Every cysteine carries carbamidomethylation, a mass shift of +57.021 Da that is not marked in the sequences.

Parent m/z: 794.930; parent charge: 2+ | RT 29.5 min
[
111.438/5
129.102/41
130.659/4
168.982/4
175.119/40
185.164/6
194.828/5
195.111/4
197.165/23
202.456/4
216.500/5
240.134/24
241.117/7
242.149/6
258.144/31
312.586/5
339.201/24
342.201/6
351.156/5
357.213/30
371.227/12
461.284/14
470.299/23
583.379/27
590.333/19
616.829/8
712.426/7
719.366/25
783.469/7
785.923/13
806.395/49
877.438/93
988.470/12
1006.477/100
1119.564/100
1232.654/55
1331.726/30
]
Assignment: KEVLLEASEETGKR
Estimated confidence: high
Close rivals: none close
Formula: C67H117N19O25 | Explained intensity: 85% | Cleavages seen: 10 of 13 | Protein match: Unconventional prefoldin RPB5 interactor 1 (URI1, O94763) | Protein's organism: Homo sapiens | Neutral mass: 1587.845 Da | Stretches of unproven order: K1-E2, T11-K13
Peak annotations: 1119.564 [y10], 1006.477 [y9], 877.438 [y8], 1232.654 [y11], 806.395 [y7], 175.119 [y1], 258.144 [b2], 357.213 [b3], 1331.726 [y12], 583.379 [b5], 719.366 [y6], 240.134 [b2-H2O], 339.201 [b3-H2O], 470.299 [b4], 590.333 [y5], 461.284 [y4], 785.923 [p-H2O 2+], 988.470 [y9-H2O], 616.829 [y11 2+], 712.426 [b6], 783.469 [b7], 241.117 [b2-NH3], 342.201 [int. EVL]

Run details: The sample material stems from Homo sapiens. Digested with trypsin. Fragmentation method: HCD.